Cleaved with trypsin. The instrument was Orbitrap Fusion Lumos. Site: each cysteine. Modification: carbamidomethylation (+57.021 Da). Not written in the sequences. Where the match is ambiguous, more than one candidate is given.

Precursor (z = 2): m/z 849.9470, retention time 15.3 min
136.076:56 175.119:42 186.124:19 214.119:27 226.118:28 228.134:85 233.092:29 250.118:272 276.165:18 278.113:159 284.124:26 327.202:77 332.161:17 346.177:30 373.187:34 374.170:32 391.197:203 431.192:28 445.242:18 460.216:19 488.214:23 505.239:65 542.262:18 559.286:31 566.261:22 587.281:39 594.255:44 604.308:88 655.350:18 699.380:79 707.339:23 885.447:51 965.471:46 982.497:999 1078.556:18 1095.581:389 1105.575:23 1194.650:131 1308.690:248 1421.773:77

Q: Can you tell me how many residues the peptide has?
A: The peptide is 14 residues long.

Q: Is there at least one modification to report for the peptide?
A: The answer is no.

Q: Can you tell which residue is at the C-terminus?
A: That is arginine (R).

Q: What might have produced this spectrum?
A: NYLNVLPGEFYITR
Assignment confidence: 0.99

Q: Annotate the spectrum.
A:
y1 +R 175.119
y2 +T 276.165
y5 +FYI 699.380
y7 +GE 885.447
y8 +P 982.497
y9 +L 1095.581
y10 +V 1194.650
y11 +N 1308.690
y12 +L 1421.773
b2 +NY 278.113
b3 +L 391.197
b4 +N 505.239
b5 +V 604.308
y8-NH3 965.471
y9-NH3 1078.556
b3-H2O 373.187
b3-NH3 374.170
b4-NH3 488.214
b5-NH3 587.281
a2 250.118
internal NV-CO 186.124
internal NV 214.119
internal LN 228.134
internal PGE 284.124
internal LNV 327.202
internal PGEF 431.192
internal PGEFY 594.255
internal PGEFYI 707.339
immonium Y 136.076